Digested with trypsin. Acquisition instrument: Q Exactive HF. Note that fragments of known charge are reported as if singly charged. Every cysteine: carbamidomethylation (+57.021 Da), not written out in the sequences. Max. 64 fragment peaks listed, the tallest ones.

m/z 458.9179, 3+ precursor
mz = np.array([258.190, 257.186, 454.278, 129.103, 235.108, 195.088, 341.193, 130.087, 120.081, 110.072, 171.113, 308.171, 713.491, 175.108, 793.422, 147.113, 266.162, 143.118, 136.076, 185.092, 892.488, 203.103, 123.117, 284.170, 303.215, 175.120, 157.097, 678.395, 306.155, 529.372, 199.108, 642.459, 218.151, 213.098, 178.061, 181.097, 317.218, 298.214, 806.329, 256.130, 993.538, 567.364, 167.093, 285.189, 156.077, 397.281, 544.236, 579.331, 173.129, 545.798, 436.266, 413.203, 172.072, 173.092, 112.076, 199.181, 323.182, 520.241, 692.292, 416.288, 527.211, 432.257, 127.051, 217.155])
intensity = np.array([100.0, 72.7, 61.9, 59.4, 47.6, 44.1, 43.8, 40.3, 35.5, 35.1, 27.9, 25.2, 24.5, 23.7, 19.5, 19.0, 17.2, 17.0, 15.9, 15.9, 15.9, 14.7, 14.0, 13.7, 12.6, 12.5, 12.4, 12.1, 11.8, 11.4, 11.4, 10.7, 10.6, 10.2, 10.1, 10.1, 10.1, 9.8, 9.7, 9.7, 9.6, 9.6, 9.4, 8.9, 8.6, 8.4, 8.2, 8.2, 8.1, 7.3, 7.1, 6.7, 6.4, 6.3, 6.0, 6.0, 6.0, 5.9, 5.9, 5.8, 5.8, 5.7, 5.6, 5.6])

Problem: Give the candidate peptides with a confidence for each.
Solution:
#1 LGNPTVDVFEKR	99%

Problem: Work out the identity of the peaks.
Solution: 120.081 is imm F, 143.118 is a2, 171.113 is b2, 175.120 is y1, 303.215 is y2, 432.257 is y3, 545.798 is y9^2+, 579.331 is y4, 678.395 is y5, 793.422 is y6, 892.488 is y7, 993.538 is y8